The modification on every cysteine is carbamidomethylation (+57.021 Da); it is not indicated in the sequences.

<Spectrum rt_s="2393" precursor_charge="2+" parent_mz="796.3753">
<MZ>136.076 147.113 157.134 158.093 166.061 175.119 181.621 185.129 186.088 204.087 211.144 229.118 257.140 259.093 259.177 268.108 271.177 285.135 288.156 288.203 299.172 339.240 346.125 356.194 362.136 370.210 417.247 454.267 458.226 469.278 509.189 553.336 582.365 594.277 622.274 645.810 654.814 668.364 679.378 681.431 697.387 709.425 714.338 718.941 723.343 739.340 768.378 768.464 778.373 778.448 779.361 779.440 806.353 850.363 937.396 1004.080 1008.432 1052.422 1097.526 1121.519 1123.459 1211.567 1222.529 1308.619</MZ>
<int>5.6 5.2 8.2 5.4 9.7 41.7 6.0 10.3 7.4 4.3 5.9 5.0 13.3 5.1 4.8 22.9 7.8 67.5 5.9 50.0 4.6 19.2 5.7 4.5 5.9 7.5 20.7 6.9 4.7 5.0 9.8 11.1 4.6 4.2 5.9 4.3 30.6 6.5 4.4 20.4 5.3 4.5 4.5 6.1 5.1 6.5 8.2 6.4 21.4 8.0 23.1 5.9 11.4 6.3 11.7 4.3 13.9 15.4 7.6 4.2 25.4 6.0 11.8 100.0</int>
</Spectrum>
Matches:
- ALGQVASDSSGPEDMK: favoured, 75%
Measured neutral mass: 1590.736 Da
Ions assigned:
1123.46  y11
1052.42  y10
1222.53  y12
185.13  b2
157.13  a2
370.21  b4
850.36  y8
147.11  y1
469.28  b5

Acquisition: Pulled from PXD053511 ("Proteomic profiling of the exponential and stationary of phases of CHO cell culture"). The sample was sourced from Cricetulus griseus. The digesting enzyme was trypsin. Instrument: Orbitrap Eclipse; fragmentation: HCD.